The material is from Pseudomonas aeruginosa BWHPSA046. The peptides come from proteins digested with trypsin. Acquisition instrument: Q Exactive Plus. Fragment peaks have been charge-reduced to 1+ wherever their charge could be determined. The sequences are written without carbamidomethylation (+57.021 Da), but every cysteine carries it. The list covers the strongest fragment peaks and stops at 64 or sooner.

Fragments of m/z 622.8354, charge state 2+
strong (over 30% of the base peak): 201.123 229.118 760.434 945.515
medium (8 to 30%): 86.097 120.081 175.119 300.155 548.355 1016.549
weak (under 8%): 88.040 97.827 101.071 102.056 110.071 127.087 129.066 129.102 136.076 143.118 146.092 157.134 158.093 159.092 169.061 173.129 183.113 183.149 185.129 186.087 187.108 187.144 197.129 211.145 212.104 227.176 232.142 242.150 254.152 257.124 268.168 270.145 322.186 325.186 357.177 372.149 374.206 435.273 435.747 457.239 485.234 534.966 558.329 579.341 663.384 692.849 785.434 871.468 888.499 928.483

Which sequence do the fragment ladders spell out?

Neutral precursor mass: 1243.656 Da, from m/z 622.8354 at charge 2+.

y series | from C-terminus | start H2O + H+ (19.018):
y1 175.119: +156.101 = R
y2 322.186: +147.067 = F
y3 435.273: +113.087 = L/I
y4 548.355: +113.082 = L/I
y5 663.384: +115.029 = D
y6 760.434: +97.050 = P
y7 888.499: +128.065 = Q
y8 945.515: +57.016 = G
y9 1016.549: +71.034 = A
Subtracting the last y ion from MH+: 228.11 = a gap, perhaps D + L/I, or E + V

b ladder, read from the N-terminal end, beginning with a proton (1.007):
b2 229.118: +228.111 = a gap, perhaps D + L/I, or E + V, or M + P
b3 300.155: +71.037 = A
b4 357.177: +57.022 = G
b5 485.234: +128.057 = Q

The steps fix (228.111 Da)AGQPDLLFR, where a mass stands for residues that they leave open. Mass does not tell L from I, so L stands for either.

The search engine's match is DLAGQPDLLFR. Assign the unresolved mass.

228.111 Da is DL, whose residues add up to 228.111.
Its calculated mass is 1243.656 Da, and the precursor gives 1243.656.

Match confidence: 99%
Peak annotations: y6 = 760.43 | a2 = 201.12 | b2 = 229.12 | y8 = 945.52 | y9 = 1016.55 | imm L/I = 86.10 | y4 = 548.36 | b3 = 300.16 | y1 = 175.12 | imm F = 120.08 | y7 = 888.50 | imm Q = 101.07 | AGQ internal = 257.12 | AG internal = 129.07 | b4 = 357.18 | y2 = 322.19 | GQ internal = 186.09 | y8-17 = 928.48 | y3 = 435.27 | y5 = 663.38 | LAG internal = 242.15 | LA internal = 185.13 | y7-17 = 871.47 | y7-18^2 = 435.75 | LA-28 internal = 157.13 | b5 = 485.23 | a1 = 88.04 | LL internal = 227.18 | a5 = 457.24 | y1-17 = 158.09